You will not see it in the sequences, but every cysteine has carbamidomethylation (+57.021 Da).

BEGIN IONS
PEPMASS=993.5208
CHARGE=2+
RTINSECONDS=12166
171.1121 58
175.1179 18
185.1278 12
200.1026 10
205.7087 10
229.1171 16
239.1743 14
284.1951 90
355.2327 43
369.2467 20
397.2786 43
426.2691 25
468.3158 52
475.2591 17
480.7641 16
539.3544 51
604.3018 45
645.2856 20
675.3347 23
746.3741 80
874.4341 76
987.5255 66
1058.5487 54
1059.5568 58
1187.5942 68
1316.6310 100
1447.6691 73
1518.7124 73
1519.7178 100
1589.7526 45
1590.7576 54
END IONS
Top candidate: AVLLAAMEEAIQAAEQTAR
Confidence: high
Modifications: none
Elemental formula: C84H144N24O29S
Error: +0.9 ppm
Bonds covered: 15 of 18
Protein match: DNA polymerase III subunit alpha (dnaE, Q9HXZ1)
Protein positions: 912-930
Measured neutral mass: 1985.027 Da
Residues whose order the peaks leave open: A1-V2, Q16-A18
Peak identities:
mz,ion
171.1121,b2
175.1179,y1
185.1278,internal-LA
200.1026,internal-QA
284.1951,b3
369.2467,internal-LLAA
397.2786,b4
468.3158,b5
475.2591,y4
539.3544,b6
604.3018,y5
675.3347,y6
746.3741,y7
874.4341,y8
987.5255,y9
1058.5487,y10
1059.5568,y10 isotope
1187.5942,y11
1316.6310,y12
1447.6691,y13
1518.7124,y14
1519.7178,y14 isotope
1589.7526,y15
1590.7576,y15 isotope

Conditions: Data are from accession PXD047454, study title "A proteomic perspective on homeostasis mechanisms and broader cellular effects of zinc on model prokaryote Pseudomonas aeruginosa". The biological material was derived from Pseudomonas aeruginosa PAO1. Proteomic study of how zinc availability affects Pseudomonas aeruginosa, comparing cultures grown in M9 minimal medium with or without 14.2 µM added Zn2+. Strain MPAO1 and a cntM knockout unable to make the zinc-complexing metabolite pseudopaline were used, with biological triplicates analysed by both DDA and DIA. Recorded for this sample: material: cells; medium: M9 minimal medium; time: 16 h (mid-log phase). Peptides were produced with trypsin as the protease. Run on Q Exactive.